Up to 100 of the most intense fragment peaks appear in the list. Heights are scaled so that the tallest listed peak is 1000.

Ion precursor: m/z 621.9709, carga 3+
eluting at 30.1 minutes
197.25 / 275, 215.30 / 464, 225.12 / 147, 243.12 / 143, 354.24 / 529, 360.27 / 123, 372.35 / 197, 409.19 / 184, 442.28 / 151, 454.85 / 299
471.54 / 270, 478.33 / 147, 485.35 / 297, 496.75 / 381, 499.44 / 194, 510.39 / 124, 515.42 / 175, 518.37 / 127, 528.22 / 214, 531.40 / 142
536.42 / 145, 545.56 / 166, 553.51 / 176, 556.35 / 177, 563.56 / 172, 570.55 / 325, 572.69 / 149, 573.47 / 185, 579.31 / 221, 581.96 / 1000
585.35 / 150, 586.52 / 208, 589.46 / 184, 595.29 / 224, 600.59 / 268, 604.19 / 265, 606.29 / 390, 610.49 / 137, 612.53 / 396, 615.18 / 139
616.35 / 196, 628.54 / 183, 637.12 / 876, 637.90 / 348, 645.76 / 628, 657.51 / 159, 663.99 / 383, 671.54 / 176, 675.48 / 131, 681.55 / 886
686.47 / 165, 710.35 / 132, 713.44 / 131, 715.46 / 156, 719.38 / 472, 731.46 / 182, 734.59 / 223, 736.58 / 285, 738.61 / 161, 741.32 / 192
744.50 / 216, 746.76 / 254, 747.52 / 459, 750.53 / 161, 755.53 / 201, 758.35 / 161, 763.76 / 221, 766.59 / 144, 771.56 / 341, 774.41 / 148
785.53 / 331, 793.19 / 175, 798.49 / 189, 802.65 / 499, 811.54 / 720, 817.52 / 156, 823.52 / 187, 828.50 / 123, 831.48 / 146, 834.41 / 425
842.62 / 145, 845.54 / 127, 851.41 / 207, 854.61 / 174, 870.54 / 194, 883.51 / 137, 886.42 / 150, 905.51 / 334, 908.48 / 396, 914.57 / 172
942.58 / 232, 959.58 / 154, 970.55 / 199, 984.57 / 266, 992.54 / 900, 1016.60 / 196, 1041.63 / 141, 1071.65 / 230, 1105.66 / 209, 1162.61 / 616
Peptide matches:
1) EIEMAQGLSADIKTKDD: 99%
Modifications: none
Elemental formula: C77H130N20O31S
Precursor error: -1.2 ppm
Backbone bonds with an ion: 12 of 16
Neutral mass: 1862.891 Da
Residues whose order the peaks leave open: E1-I2, E3-M4, K15-D17
Interpreted peaks: b2-H2O 225.12 | b2 243.12 | y4 478.33 | y9²⁺ 496.75 | y10²⁺ 553.51 | y11²⁺ 581.96 | y5 606.29 | y12²⁺ 645.76 | y13²⁺ 681.55 | y6 719.38 | b7-H2O 741.32 | b14²⁺ 744.50 | y15²⁺ 811.54 | y7 834.41 | y8 905.51 | y9 992.54 | y10 1105.66 | y11 1162.61

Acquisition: Cell pellet bead-beaten in RIPA buffer; proteins separated on 3-8% Tris-acetate gel, silver-stained, sliced by size range, reduced, alkylated, trypsin-digested in gel; nanoLC-MS/MS on Orbitrap Fusion Lumos. Recorded for this sample: run type: fraction series; organism: Candidatus Nanohaloarchaeum antarcticus with Halorubrum lacusprofundi (enrichment co-culture); material: cells (whole cell protein extract); extract: SDS-PAGE gel slice, in-gel trypsin digest; fraction: gel slice 52-95 kDa. The digesting enzyme was trypsin. Instrument of acquisition: Orbitrap Fusion Lumos. Fragment m/z values are accurate only to about 0.5.